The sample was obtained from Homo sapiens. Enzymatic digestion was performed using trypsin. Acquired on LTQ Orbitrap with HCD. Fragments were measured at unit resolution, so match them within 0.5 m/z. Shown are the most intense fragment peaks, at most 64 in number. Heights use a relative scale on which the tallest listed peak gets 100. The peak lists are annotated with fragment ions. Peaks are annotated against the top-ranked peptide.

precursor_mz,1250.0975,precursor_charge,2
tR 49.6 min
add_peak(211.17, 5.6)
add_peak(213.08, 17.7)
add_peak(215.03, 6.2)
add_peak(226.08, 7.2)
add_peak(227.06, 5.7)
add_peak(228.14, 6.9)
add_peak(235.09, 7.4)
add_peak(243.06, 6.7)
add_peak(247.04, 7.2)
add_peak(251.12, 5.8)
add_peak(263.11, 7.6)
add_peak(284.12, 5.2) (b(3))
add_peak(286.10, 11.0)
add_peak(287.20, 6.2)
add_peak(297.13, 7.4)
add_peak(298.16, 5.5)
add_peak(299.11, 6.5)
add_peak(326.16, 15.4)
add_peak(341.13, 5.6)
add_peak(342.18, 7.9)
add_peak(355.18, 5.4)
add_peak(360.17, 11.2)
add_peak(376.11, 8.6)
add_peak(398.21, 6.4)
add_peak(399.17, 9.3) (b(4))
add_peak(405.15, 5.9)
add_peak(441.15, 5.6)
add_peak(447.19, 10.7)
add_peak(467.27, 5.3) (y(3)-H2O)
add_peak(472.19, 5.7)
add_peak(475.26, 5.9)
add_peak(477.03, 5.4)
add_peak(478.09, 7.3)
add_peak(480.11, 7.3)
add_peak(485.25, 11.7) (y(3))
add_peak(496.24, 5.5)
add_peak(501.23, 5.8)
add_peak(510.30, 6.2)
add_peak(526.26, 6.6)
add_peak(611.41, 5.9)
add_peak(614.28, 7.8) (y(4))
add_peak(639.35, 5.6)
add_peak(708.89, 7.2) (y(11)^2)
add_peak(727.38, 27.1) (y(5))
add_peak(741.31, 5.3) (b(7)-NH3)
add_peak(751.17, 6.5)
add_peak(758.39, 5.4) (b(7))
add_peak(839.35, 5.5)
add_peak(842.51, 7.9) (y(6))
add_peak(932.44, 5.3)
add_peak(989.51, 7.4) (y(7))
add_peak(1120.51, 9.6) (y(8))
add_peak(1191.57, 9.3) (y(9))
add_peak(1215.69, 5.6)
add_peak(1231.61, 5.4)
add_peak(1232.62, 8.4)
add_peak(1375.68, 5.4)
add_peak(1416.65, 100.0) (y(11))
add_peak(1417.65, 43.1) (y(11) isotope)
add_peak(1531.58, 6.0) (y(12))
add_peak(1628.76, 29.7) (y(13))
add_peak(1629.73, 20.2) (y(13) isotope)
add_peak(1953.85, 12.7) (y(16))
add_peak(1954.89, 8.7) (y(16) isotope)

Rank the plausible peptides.
LAVDFPDLPDPQAMFDIEYFR (confident)

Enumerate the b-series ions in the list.
b3, b4 and b7.

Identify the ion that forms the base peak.
The ion at m/z 1416.65 is y(11), corresponding to the last 11 residues (PQAMFDIEYFR), charge 1+.

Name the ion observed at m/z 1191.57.
Peak at m/z 1191.57, assigned y(9): the last 9 residues (AMFDIEYFR), charge 1+.

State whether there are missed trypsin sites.
No, none.